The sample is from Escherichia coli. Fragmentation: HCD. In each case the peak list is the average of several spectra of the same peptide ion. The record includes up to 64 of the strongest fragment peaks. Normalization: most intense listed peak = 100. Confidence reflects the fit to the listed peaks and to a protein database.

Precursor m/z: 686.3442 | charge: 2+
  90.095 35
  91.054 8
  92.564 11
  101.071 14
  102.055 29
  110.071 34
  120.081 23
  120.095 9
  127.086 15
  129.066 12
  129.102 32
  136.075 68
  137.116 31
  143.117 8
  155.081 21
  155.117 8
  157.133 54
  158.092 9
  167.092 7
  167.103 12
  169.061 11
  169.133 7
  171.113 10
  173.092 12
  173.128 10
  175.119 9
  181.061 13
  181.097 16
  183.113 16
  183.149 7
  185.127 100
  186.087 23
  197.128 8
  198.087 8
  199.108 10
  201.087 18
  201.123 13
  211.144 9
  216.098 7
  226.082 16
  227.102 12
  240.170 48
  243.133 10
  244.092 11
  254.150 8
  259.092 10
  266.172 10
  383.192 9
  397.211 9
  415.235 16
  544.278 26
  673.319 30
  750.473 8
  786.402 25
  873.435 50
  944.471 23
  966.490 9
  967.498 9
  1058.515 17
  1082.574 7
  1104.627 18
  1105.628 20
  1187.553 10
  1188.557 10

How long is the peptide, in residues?
A total of 12 residues.

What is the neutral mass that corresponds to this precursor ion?
1370.674 Da, found by subtracting 1.00728 from the m/z and multiplying the difference by 2.

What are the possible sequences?
LAENASLEEMVR(+10.01)
Confidence in the match: 99%

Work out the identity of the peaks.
[(415.235, "y3 +MVR(+10.01)"), (544.278, "y4 +E"), (673.319, "y5 +E"), (786.402, "y6 +L"), (873.435, "y7 +S"), (944.471, "y8 +A"), (1058.515, "y9 +N"), (185.127, "b2 +LA"), (1187.553, "b11"), (157.133, "a2"), (102.055, "imm(E)"), (1188.557, "b11 13C")]

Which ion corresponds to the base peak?
The ion at m/z 185.127 is b2, corresponding to the first 2 residues (LA), charge 1+.

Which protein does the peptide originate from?
ATP-dependent 6-phosphofructokinase isozyme 2 (pfkB, P06999), residues 266 to 277.

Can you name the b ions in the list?
b2 and b11.

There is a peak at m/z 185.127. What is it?
Peak m/z 185.127 -> b2: the first 2 residues (LA), charge 1+.